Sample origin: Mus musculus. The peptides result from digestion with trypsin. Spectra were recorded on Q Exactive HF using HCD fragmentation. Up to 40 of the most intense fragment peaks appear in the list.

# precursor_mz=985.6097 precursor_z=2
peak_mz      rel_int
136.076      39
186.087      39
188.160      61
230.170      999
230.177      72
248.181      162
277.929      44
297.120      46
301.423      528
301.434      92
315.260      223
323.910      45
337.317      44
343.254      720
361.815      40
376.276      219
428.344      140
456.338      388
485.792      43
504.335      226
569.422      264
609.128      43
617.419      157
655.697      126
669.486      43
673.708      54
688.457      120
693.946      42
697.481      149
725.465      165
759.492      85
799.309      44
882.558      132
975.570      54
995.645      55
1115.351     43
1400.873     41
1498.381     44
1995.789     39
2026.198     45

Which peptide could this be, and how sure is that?
1. (tmt)-LILQGQLSEAALQK(tmt)	99%

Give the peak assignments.
186.087  int(QG)
230.170  cleaved tag
315.260  a1+
343.254  b1+
376.276  y1+
428.344  a2+
456.338  b2+
504.335  y2+
569.422  b3+
617.419  y3+
669.486  a4+
688.457  y4+
697.481  b4+
759.492  y5+
882.558  b6+
975.570  y7+
995.645  b7+